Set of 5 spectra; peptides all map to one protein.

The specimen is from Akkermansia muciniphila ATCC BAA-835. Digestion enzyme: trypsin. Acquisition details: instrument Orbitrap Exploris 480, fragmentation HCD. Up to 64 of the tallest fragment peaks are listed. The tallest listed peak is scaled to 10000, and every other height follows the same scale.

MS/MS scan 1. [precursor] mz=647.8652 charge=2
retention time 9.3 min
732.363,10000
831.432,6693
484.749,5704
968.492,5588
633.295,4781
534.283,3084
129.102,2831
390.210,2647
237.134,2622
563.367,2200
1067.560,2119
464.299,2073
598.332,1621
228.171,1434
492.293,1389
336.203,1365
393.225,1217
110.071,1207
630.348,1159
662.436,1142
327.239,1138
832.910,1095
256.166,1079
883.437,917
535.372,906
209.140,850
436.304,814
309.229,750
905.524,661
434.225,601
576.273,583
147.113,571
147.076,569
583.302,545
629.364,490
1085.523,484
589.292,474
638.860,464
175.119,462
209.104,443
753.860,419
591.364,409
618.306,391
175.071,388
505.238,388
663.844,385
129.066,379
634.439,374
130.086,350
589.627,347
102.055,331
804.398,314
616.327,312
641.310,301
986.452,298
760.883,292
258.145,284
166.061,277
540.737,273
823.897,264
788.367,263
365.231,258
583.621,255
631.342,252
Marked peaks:
* 175.119 = y1 +R
* 390.210 = y4 +GTG
* 505.238 = y5 +D
* 576.273 = y6 +A
* 633.295 = y7 +G
* 732.363 = y8 +V
* 831.432 = y9 +V
* 968.492 = y10 +H
* 484.749 = y10²⁺
* 1067.560 = y11 +V
* 534.283 = y11²⁺
* 598.332 = y12²⁺ +K
* 228.171 = b2 +VK
* 327.239 = b3 +V
* 464.299 = b4 +H
* 563.367 = b5 +V
* 662.436 = b6 +V
* 905.524 = b9 +GAD
* 309.229 = b3-H2O
* 436.304 = a4
* 535.372 = a5
* 634.439 = a6
* 638.860 = prec-H2O²⁺
* 129.066 = int GA
* 209.140 = int VH-CO
* 237.134 = int VH
* 256.166 = int VVG
* 336.203 = int VHV
* 365.231 = int KVH
* 393.225 = int HVVG
* 110.071 = imm. H
Interpretation: VKVHVVGADGTGR (confident, 99%)

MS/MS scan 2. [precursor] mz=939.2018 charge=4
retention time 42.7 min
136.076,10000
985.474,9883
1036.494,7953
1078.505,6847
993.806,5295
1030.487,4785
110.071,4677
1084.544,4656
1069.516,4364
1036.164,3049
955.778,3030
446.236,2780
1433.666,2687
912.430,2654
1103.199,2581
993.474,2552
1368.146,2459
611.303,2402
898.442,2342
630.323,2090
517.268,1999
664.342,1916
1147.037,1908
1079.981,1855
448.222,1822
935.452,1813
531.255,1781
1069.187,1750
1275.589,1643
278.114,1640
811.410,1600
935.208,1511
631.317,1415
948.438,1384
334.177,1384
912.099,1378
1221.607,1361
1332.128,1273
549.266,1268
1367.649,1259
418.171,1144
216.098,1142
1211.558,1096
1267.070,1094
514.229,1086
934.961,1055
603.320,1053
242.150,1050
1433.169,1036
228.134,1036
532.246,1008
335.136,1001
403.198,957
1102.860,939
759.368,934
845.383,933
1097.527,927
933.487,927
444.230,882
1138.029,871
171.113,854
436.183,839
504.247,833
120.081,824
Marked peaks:
* 446.236 = y4
* 517.268 = y5 +A
* 664.342 = y6 +F
* 811.410 = y7 +F
* 898.442 = y8 +S
* 985.474 = y9 +S
* 1084.544 = y10 +V
* 1221.607 = y11 +H
* 611.303 = y11²⁺
* 948.438 = y17²⁺
* 1078.505 = y19²⁺ +PY
* 1147.037 = y20²⁺ +H
* 1211.558 = y21²⁺ +E
* 1275.589 = y22²⁺ +Q
* 1332.128 = y23²⁺ +I
* 1367.649 = y24²⁺ +A
* 912.099 = y24³⁺
* 1433.169 = y25²⁺ +M
* 955.778 = y25³⁺
* 993.474 = y26³⁺ +L
* 1036.164 = y27³⁺ +Q
* 1069.187 = y28³⁺ +V
* 1102.860 = y29³⁺ +T
* 171.113 = b2 +LG
* 334.177 = b3 +Y
* 448.222 = b4 +N
* 549.266 = b5 +T
* 1138.029 = y20-H2O²⁺
* 1267.070 = y22-NH3²⁺
* 531.255 = b5-H2O
* 532.246 = b5-NH3
* 630.323 = b6-H2O
* 631.317 = b6-NH3
* 759.368 = b7-NH3
* 934.961 = prec-NH3⁴⁺
* 216.098 = int NT
* 228.134 = int VQ
* 242.150 = int QL
* 278.114 = int YN
* 335.136 = int GYN
* 403.198 = int FAPS
* 436.183 = int GYNT
* 444.230 = int QLMA
* 110.071 = imm. H
* 120.081 = imm. F
* 136.076 = imm. Y
* 912.430 = y24³⁺+i
* 935.208 = prec-NH3⁴⁺+i
* 935.452 = prec-NH3⁴⁺+2i
* 993.806 = y26³⁺+i
* 1036.494 = y27³⁺+i
* 1069.516 = y28³⁺+i
* 1103.199 = y29³⁺+i
* 1368.146 = y24²⁺+i
* 1433.666 = y25²⁺+i
Interpretation: LGYNTVQLMAIQEHPYYGSFGYHVSSFFAPSSR (confident, 99%)

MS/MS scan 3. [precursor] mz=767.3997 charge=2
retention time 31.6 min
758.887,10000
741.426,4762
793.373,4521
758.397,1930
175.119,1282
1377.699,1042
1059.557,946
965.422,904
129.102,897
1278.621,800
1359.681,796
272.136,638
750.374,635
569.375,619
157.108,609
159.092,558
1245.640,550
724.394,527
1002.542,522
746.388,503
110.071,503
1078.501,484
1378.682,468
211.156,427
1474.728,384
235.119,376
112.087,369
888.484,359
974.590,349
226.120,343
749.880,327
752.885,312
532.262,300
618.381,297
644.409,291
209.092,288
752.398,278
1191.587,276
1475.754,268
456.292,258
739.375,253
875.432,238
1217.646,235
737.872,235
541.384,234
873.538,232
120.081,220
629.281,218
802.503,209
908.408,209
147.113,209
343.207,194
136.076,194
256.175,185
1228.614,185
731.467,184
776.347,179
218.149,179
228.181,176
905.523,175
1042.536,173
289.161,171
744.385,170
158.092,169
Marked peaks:
* 175.119 = y1 +R
* 289.161 = y2 +N
* 532.262 = y4 +GW
* 793.373 = y6 +FN
* 908.408 = y7 +D
* 965.422 = y8 +G
* 1078.501 = y9 +I
* 1191.587 = y10 +L
* 1278.621 = y11 +S
* 1377.699 = y12 +V
* 256.175 = b2 +RV
* 343.207 = b3 +S
* 456.292 = b4 +L
* 569.375 = b5 +I
* 741.426 = b7 +GD
* 888.484 = b8 +F
* 1002.542 = b9 +N
* 1059.557 = b10 +G
* 1245.640 = b11 +W
* 1359.681 = b12 +N
* 157.108 = y1-H2O
* 158.092 = y1-NH3
* 272.136 = y2-NH3
* 629.281 = y5-NH3
* 776.347 = y6-NH3
* 724.394 = b7-NH3
* 1042.536 = b10-NH3
* 1228.614 = b11-NH3
* 228.181 = a2
* 541.384 = a5
* 1217.646 = a11
* 758.397 = prec-H2O²⁺
* 758.887 = prec-NH3²⁺
* 112.087 = imm. R-NH3
* 120.081 = imm. F
* 159.092 = imm. W
Interpretation: RVSLIGDFNGWNR (confident, 99%)
Likely interfering peptide: NKPHVNVGTIGHVDHGKTSLTAAITSVLAK/4 at m/z 767.18, with y1 147.113, y2 218.149, y6 618.381, y7 731.467, y8 802.503, y9 873.538, y10 974.590

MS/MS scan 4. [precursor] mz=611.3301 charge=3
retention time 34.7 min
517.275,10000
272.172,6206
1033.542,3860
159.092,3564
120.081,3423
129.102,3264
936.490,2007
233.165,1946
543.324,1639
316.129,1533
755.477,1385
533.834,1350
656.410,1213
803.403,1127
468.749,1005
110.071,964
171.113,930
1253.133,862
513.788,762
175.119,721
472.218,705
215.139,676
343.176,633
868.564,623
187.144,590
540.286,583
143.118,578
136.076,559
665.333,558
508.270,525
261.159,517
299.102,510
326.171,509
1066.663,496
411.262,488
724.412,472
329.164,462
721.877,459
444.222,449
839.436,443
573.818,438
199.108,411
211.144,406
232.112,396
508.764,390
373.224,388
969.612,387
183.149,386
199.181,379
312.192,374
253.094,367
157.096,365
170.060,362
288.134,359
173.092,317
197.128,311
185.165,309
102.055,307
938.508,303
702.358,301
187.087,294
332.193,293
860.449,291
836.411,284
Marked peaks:
* 332.193 = y3 +GQK
* 540.286 = y5 +AH
* 724.412 = y7 +AL
* 839.436 = y8 +D
* 936.490 = y9 +P
* 468.749 = y9²⁺
* 1033.542 = y10 +P
* 517.275 = y10²⁺
* 573.818 = y11²⁺ +L
* 157.096 = b2 +GV
* 343.176 = b3 +W
* 472.218 = b4 +E
* 508.270 = y10-H2O²⁺
* 508.764 = y10-NH3²⁺
* 129.102 = a2
* 444.222 = a4
* 183.149 = int LP-CO
* 187.144 = int IT-CO
* 197.128 = int IT-H2O
* 211.144 = int LP
* 215.139 = int IT
* 288.134 = int WE-CO
* 312.192 = int TLP
* 316.129 = int WE
* 102.055 = imm. E
* 110.071 = imm. H
* 159.092 = imm. W
Interpretation: GVWEITLPPDALAHGQK (confident, 99%)
Likely interfering peptide: GVPTIVLGIPTR/2 at m/z 611.88, with y1 175.119, y5 543.324, y6 656.410, y7 755.477, y8 868.564, y9 969.612, y10 1066.663

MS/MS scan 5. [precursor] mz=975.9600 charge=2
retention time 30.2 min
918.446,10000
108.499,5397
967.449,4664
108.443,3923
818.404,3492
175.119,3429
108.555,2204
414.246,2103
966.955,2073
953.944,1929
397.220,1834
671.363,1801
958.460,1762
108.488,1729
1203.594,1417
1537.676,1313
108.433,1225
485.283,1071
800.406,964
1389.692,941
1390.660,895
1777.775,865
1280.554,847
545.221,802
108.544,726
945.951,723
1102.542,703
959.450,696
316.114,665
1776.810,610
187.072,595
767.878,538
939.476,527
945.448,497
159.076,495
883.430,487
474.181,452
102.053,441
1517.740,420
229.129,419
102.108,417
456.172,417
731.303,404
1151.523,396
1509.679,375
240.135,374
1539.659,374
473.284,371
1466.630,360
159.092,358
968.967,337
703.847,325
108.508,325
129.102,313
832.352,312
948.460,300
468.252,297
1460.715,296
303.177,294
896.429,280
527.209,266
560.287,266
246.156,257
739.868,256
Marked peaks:
* 175.119 = y1 +R
* 246.156 = y2 +A
* 414.246 = y4 +PA
* 485.283 = y5 +A
* 671.363 = y6 +W
* 800.406 = y7 +E
* 560.287 = y9²⁺ +YR
* 703.847 = y11²⁺ +WT
* 767.878 = y13²⁺ +GA
* 818.404 = y14²⁺ +T
* 918.446 = y16²⁺ +AE
* 187.072 = b2 +DA
* 316.114 = b3 +E
* 474.181 = b5 +TG
* 545.221 = b6 +A
* 731.303 = b7 +W
* 832.352 = b8 +T
* 1151.523 = b10 +YR
* 1280.554 = b11 +E
* 1466.630 = b12 +W
* 1537.676 = b13 +A
* 1776.810 = b16 +PAA
* 229.129 = y2-NH3
* 397.220 = y4-NH3
* 468.252 = y5-NH3
* 939.476 = y8-NH3
* 1102.542 = y9-NH3
* 1203.594 = y10-NH3
* 1460.715 = y12-NH3
* 1517.740 = y13-NH3
* 456.172 = b5-H2O
* 527.209 = b6-H2O
* 159.076 = a2
* 1509.679 = a13
* 966.955 = prec-H2O²⁺
* 967.449 = prec-NH3²⁺
* 240.135 = int APA
* 159.092 = imm. W
Interpretation: DAETGAWTYREWAPAAR (confident, 99%)

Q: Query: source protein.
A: 1,4-alpha-glucan branching enzyme (Amuc_1751, B2UML3).

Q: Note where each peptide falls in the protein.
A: DAETGAWTYREWAPAAR (59-75), RVSLIGDFNGWNR (76-88), GVWEITLPPDALAHGQK (99-115), VKVHVVGADGTGR (116-128), LGYNTVQLMAIQEHPYYGSFGYHVSSFFAPSSR (206-238).

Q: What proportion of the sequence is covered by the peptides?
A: 93 of 678 residues, which is 14%.